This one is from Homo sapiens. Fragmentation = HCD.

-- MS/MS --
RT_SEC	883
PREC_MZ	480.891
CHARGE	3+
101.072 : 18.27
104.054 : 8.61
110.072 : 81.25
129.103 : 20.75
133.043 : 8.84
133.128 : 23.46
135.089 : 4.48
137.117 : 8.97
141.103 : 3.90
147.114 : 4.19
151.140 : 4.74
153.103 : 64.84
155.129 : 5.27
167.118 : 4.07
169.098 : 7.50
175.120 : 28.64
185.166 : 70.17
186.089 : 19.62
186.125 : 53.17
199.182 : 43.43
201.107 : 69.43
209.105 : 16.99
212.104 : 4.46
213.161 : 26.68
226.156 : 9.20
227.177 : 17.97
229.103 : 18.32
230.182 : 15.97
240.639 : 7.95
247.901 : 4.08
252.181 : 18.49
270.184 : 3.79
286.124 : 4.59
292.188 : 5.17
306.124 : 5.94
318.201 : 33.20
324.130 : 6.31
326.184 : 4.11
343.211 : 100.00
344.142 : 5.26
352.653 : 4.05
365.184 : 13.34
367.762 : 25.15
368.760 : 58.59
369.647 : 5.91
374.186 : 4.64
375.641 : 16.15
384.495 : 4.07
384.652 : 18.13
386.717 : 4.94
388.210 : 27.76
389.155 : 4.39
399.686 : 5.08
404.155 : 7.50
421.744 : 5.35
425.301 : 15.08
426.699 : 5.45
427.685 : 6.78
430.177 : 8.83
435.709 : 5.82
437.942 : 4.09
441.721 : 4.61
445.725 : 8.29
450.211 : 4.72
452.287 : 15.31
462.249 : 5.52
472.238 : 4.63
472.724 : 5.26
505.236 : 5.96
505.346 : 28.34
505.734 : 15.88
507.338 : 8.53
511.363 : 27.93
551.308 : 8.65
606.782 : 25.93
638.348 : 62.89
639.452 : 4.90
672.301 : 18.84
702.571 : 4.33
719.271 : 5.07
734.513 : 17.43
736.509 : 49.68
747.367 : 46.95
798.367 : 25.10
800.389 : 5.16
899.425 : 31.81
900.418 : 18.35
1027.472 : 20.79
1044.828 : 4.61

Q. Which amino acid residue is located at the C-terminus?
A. Arginine [R].

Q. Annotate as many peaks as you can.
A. 175.120 -> y1 +R; 343.211 -> y3 +PA; 240.639 -> y4²⁺ +H; 551.308 -> y5 +A; 638.348 -> y6 +S; 798.367 -> y7 +C(cam); 399.686 -> y7²⁺; 899.425 -> y8 +T; 450.211 -> y8²⁺; 1027.472 -> y9 +Q; 606.782 -> y11²⁺ +GQ; 672.301 -> y12²⁺ +M; 229.103 -> b2 +PM; 286.124 -> b3 +G; 326.184 -> y3-NH3; 505.236 -> y9-H2O²⁺; 505.734 -> y9-NH3²⁺; 201.107 -> a2; 101.072 -> imm Q; 104.054 -> imm M; 110.072 -> imm H; 133.043 -> imm C(cam)

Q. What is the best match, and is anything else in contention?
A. PMGQQTC(cam)SAHPAR, probability 99%

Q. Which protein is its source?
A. H/ACA ribonucleoprotein complex subunit 3 (NOP10, Q9NPE3), residues 22 to 34.